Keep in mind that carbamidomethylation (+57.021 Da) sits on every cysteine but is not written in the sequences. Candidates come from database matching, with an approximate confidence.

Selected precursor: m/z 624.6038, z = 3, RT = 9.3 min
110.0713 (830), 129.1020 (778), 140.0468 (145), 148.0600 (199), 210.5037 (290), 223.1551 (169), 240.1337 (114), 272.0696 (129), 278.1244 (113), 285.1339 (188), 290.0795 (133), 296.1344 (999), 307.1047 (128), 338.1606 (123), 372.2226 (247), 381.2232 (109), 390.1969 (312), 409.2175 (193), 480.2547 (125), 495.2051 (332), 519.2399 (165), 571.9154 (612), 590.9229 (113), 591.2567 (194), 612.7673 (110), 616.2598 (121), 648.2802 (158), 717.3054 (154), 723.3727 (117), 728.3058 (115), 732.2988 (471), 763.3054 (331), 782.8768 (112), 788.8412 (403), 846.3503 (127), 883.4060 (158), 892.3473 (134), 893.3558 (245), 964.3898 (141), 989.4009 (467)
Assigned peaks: -
Proposed peptide: none found

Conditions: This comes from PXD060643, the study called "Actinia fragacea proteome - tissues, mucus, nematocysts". Organism of origin: Actinia fragacea. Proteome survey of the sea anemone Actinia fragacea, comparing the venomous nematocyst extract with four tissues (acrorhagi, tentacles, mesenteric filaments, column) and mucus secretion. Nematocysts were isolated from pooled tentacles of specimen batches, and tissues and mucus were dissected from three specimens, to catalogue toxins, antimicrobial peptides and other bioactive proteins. Experimental condition: material: nematocysts; extract: SDT buffer protein extract, trypsin digest. Protease for the digest: trypsin. What were the spectra measured on? Q Exactive HF.